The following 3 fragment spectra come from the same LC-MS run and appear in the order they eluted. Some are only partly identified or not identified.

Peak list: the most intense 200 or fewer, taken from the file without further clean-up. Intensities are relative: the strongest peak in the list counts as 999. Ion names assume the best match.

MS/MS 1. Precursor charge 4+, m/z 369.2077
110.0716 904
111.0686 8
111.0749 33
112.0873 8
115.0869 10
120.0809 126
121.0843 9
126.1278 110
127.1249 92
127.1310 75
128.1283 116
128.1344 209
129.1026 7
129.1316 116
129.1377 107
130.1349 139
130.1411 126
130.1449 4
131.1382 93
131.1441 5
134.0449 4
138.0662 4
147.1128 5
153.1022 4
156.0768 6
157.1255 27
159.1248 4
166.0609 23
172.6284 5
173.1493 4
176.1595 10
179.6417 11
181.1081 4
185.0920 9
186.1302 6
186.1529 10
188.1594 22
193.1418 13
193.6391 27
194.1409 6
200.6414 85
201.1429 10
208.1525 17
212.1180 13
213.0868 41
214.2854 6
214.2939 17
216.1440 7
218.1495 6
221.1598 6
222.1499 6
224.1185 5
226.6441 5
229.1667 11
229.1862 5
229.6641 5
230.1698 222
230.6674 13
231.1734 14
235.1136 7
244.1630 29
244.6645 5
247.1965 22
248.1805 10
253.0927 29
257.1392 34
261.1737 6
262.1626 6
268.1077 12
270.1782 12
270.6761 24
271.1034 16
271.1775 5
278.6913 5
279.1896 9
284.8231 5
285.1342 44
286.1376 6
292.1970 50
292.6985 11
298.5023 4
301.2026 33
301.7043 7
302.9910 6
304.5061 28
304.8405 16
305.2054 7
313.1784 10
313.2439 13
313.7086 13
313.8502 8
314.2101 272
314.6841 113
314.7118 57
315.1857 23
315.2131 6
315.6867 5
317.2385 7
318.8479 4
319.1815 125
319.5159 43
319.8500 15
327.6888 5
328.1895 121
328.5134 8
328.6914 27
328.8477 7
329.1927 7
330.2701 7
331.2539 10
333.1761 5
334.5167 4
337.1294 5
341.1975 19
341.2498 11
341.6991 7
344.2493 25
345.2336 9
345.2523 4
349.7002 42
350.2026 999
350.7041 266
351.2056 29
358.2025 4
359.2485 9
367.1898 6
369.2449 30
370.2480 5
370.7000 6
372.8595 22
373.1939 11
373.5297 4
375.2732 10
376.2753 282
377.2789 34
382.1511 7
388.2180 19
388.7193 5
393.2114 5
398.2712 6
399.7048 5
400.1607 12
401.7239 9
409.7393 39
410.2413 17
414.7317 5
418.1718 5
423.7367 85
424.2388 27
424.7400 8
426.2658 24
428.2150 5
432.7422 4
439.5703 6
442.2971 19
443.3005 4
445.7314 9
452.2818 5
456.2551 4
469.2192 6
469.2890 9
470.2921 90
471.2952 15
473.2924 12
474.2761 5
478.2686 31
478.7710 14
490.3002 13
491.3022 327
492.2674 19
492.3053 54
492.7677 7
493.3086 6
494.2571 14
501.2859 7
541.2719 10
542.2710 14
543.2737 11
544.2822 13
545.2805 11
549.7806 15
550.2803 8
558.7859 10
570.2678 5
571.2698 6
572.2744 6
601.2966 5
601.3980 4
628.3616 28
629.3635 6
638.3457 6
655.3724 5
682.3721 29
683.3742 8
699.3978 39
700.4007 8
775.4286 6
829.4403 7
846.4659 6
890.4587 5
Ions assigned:
110.0716 imm(H)
111.0749 imm(H) isotope
112.0873 imm(R-NH3)
120.0809 imm(F)
121.0843 imm(F) isotope
126.1278 reporter ion
127.1249 reporter ion
127.1310 reporter ion
128.1283 reporter ion
128.1344 reporter ion
129.1316 reporter ion
129.1377 reporter ion
130.1349 reporter ion
130.1411 reporter ion
130.1449 reporter ion
131.1382 reporter ion
131.1441 reporter ion
185.0920 internal-PD-CO
193.6391 b(1)++
194.1409 b(1)++ isotope
213.0868 internal-PD
230.1698 cleaved tag
231.1734 cleaved tag isotope
244.1630 b(2)++
244.6645 b(2)++ isotope
253.0927 internal-HD
257.1392 internal-FH-CO
285.1342 internal-FH
286.1376 internal-FH isotope
314.6841 y(3)++
315.1857 y(3)++ isotope
315.6867 y(3)++ 2nd isotope
328.5134 b(6)+++
328.8477 b(6)+++ isotope
341.1975 b(4)-H2O++
341.6991 b(4)-H2O++ isotope
350.2026 b(4)++
350.7041 b(4)++ isotope
351.2056 b(4)++ 2nd isotope
359.2485 y(1)-NH3
376.2753 y(1)
377.2789 y(1) isotope
388.2180 y(4)++
388.7193 y(4)++ isotope
400.1607 internal-DFH
414.7317 b(5)-H2O++
423.7367 b(5)++
424.2388 b(5)++ isotope
424.7400 b(5)++ 2nd isotope
445.7314 y(5)++
470.2921 b(2)-NH3
471.2952 b(2)-NH3 isotope
473.2924 y(2)-H2O
474.2761 y(2)-NH3
491.3022 y(2)
492.2674 b(6)++
492.3053 y(2) isotope
492.7677 b(6)++ isotope
493.3086 y(2) 2nd isotope
494.2571 y(6)++
541.2719 b(7)-NH3++
549.7806 b(7)++
550.2803 b(7)++ isotope
628.3616 y(3)
629.3635 y(3) isotope
682.3721 b(4)-NH3
683.3742 b(4)-NH3 isotope
699.3978 b(4)
700.4007 b(4) isotope
775.4286 y(4)
829.4403 b(5)-NH3
846.4659 b(5)
890.4587 y(5)
Potential peptides: {"(tmt)-RTPDFHDK(tmt)": "99%"}
Formula: C60[13C]8H106N16[15N]2O18
Cleavages seen: 7 of 7

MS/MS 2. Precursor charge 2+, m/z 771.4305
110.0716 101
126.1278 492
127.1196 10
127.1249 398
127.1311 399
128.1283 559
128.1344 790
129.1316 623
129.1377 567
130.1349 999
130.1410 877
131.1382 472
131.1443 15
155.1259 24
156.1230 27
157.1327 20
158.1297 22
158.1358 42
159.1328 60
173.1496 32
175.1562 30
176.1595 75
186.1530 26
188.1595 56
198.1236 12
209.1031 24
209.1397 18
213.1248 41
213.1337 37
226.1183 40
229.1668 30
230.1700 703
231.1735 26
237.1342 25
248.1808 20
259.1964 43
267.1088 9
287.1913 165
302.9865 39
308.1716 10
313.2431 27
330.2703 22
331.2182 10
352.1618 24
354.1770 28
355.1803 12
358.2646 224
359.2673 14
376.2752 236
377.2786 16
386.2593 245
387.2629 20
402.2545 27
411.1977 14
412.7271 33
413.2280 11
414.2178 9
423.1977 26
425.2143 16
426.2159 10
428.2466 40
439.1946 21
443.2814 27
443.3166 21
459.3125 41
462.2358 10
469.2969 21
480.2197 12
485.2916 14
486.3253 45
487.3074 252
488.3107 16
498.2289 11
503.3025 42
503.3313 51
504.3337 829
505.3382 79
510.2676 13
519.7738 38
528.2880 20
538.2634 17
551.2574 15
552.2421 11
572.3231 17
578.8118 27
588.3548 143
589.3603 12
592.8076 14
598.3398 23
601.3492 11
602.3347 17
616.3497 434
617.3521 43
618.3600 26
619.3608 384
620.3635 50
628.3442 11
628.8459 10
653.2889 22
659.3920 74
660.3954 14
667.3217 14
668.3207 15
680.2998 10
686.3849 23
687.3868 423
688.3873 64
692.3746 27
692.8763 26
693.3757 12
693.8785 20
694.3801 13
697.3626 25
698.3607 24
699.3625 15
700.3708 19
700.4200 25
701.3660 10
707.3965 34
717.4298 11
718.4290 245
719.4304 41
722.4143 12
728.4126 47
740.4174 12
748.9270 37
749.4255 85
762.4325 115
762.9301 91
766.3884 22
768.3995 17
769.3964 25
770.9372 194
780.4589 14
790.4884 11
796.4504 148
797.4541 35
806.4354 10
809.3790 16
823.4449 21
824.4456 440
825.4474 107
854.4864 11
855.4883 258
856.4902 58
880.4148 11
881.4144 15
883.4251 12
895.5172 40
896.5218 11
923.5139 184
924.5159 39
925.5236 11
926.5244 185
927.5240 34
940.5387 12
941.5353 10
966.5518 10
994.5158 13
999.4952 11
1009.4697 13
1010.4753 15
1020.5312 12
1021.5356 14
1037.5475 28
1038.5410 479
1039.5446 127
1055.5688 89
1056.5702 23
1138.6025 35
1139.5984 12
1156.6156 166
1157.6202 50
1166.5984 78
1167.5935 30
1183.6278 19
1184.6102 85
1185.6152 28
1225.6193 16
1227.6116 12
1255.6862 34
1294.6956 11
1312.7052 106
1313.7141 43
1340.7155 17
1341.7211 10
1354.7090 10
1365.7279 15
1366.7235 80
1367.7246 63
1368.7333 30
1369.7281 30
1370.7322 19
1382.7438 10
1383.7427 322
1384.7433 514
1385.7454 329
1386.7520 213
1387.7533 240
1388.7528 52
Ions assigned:
110.0716 imm(H)
126.1278 reporter ion
127.1196 reporter ion
127.1249 reporter ion
127.1311 reporter ion
128.1283 reporter ion
128.1344 reporter ion
129.1316 reporter ion
129.1377 reporter ion
130.1349 reporter ion
130.1410 reporter ion
131.1382 reporter ion
131.1443 reporter ion
230.1700 cleaved tag
231.1735 cleaved tag isotope
259.1964 a(1)
287.1913 b(1)
376.2752 y(1)
377.2786 y(1) isotope
487.3074 y(2)-NH3
488.3107 y(2)-NH3 isotope
504.3337 y(2)
505.3382 y(2) isotope
519.7738 b(8)++
601.3492 y(3)-H2O
602.3347 y(3)-NH3
619.3608 y(3)
620.3635 y(3) isotope
628.3442 y(9)++
628.8459 y(9)++ isotope
762.4325 prec-H2O++
762.9301 prec-H2O++ isotope
923.5139 b(7)
924.5159 b(7) isotope
925.5236 b(7) 2nd isotope
1020.5312 b(8)-H2O
1021.5356 b(8)-H2O isotope
1038.5410 b(8)
1039.5446 b(8) isotope
1138.6025 a(9)
1139.5984 a(9) isotope
1166.5984 b(9)
1167.5935 b(9) isotope
1255.6862 y(9)
Potential peptides: {"(tmt)-GHLFAAPDQK(tmt)": "40%", "anything else": "60%"}

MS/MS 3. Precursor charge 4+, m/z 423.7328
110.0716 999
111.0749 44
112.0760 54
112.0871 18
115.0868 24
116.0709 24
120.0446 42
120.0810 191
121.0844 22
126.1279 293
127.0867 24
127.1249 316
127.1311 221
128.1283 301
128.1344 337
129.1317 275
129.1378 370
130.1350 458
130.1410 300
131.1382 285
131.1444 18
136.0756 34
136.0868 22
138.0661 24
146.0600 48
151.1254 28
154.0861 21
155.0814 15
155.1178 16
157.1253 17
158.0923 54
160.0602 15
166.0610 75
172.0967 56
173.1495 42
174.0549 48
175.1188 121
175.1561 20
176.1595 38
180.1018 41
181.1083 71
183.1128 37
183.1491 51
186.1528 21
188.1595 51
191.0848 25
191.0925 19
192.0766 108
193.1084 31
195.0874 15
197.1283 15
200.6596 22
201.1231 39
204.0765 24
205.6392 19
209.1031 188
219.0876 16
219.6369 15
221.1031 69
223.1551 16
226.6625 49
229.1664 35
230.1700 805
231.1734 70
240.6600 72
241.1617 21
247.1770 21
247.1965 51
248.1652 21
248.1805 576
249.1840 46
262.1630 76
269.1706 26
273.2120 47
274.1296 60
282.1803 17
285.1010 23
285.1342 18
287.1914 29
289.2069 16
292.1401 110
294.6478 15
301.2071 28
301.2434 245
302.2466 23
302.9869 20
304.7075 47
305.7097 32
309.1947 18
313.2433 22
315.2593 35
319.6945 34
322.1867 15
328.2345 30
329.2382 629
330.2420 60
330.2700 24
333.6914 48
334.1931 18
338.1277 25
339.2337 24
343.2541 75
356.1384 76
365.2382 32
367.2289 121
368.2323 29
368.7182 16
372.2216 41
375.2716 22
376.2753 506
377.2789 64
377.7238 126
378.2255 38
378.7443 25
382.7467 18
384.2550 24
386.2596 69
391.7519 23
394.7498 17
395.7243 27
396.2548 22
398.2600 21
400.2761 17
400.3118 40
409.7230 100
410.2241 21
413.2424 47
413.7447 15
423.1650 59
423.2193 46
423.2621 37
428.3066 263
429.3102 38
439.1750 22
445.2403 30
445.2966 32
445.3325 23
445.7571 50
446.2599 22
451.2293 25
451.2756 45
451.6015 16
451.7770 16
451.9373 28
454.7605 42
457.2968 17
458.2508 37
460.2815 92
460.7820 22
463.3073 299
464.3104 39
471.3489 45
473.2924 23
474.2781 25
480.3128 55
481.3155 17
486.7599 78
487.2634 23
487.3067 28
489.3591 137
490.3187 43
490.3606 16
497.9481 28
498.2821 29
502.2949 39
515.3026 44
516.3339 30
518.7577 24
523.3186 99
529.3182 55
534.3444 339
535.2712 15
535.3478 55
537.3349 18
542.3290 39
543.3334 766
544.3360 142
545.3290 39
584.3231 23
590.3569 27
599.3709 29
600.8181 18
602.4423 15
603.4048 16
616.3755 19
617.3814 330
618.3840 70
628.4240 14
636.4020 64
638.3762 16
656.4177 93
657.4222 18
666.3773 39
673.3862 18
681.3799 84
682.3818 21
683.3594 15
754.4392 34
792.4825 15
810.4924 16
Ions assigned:
110.0716 imm(H)
111.0749 imm(H) isotope
126.1279 reporter ion
127.1249 reporter ion
127.1311 reporter ion
128.1283 reporter ion
128.1344 reporter ion
129.1317 reporter ion
129.1378 reporter ion
130.1350 reporter ion
130.1410 reporter ion
131.1382 reporter ion
131.1444 reporter ion
181.1083 internal-AH-CO
209.1031 internal-AH
223.1551 y(2)-H2O++
230.1700 cleaved tag
231.1734 cleaved tag isotope
285.1010 internal-HM(ox)
301.2434 a(1)
302.2466 a(1) isotope
329.2382 b(1)
330.2420 b(1) isotope
356.1384 internal-M(ox)AH
376.2753 y(1)
377.2789 y(1) isotope
377.7238 y(5)-CH4SO++
378.2255 y(5)-CH4SO++ isotope
400.3118 a(2)
409.7230 y(5)++
410.2241 y(5)++ isotope
413.2424 y(6)-CH4SO++
413.7447 y(6)-CH4SO++ isotope
428.3066 b(2)
429.3102 b(2) isotope
445.2403 y(6)++
445.2966 y(2)-H2O
463.3073 y(2)
464.3104 y(2) isotope
486.7599 y(7)-CH4SO++
487.2634 y(7)-CH4SO++ isotope
516.3339 y(3)-H2O
518.7577 y(7)++
534.3444 y(3)
535.3478 y(3) isotope
543.3334 b(3)
544.3360 b(3) isotope
617.3814 y(4)-CH4SO
618.3840 y(4)-CH4SO isotope
628.4240 a(4)
656.4177 b(4)
657.4222 b(4) isotope
681.3799 y(4)
682.3818 y(4) isotope
754.4392 y(5)-CH4SO
810.4924 b(6)-CH4SO
Potential peptides: {"(tmt)-VVDLM(ox)AHM(ox)ASK(tmt)": "99%"}
Formula: C67[13C]8H128N16[15N]2O21S2
Cleavages seen: 10 of 10

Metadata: Sample: Equus caballus. Sample details: strain: Warmblood; material: gluteus medius muscle; mixed groups: myofibrillar myopathy and control horses in one TMT10 set; extract: RIPA buffer protein extract, tryptic peptides. The proteins had been digested by trypsin. Acquired on Q Exactive HF.